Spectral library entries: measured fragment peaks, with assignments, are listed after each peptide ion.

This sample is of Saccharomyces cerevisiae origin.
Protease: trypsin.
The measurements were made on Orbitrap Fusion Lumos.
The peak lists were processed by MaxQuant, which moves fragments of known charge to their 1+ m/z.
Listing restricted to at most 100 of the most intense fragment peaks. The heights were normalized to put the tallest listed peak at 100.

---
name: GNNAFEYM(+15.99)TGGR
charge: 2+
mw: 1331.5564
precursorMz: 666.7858
mz: [193.6769,199.1803,200.1396,201.1237,230.6369,258.1190,268.1035,269.0883,286.1151,289.1625,295.1042,329.1580,340.1258,357.1531,359.0306,390.2103,442.1722,473.2484,491.0973,520.2760,537.2445,570.2313,636.3116,641.7802,642.9196,645.4622,700.3100,765.3542,775.0298,811.3408,829.3519,912.4224,976.4203,983.4629,1006.3634,1006.4979,1017.4985,1047.4569,1097.5038,1144.0609,1331.7308]
intensity: [5,6,6,5,5,6,6,18,20,11,17,7,9,14,6,10,16,9,5,6,20,6,36,5,7,7,47,51,6,13,55,100,77,31,7,10,8,19,8,6,39]
annotation: [null,null,null,null,null,"a3","b3-H2O","b3-NH3","b3","y3",null,"a4","b4-NH3","b4",null,"y4",null,"y5-CH4SO",null,null,"y5",null,"y6-CH4SO",null,null,null,"y6","y7-CH4SO",null,"y7-H2O","y7","y8-CH4SO","y8","y9-CH4SO",null,null,null,"y9","y10-CH4SO",null,null]
Confidence: high, 99%

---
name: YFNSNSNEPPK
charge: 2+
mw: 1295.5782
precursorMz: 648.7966
mz: [185.0923,195.0755,202.0820,202.1189,212.1026,213.0876,226.1549,230.1138,234.1448,244.1655,245.0923,262.1180,280.0288,283.1443,311.1395,323.1347,323.2078,341.2187,414.4772,414.7633,450.2190,452.2498,460.2057,484.7248,509.7375,541.3015,558.2576,573.7760,584.3045,585.3001,585.3498,643.6348,666.3189,671.3378,680.3121,779.3784,782.3395,785.3792,785.8694,850.3921,854.4063,872.4133,892.4037,910.4233,916.4810,951.4081,952.4089,969.4294,986.4552,997.4181,1005.6627,1009.4873,1133.5250,1146.5475]
intensity: [6,3,3,3,3,4,3,4,13,18,4,5,3,92,15,6,5,93,3,3,4,9,8,5,4,4,4,4,5,10,5,5,4,14,9,9,7,19,3,6,4,33,4,10,4,4,5,27,100,4,4,14,15,5]
annotation: [null,null,"int(NS)",null,null,null,"y2-H2O",null,null,"y2",null,"int(FN)",null,"a2","b2",null,"y3-H2O","y3",null,null,null,"y4-H2O",null,"y9-H2O(2+)",null,null,"y10-H2O(2+)",null,"y5",null,null,null,null,"y6",null,null,null,"y7",null,null,"y8-H2O","y8",null,null,null,null,null,"y9-NH3","y9",null,null,null,"y10",null]
Confidence: high, 99%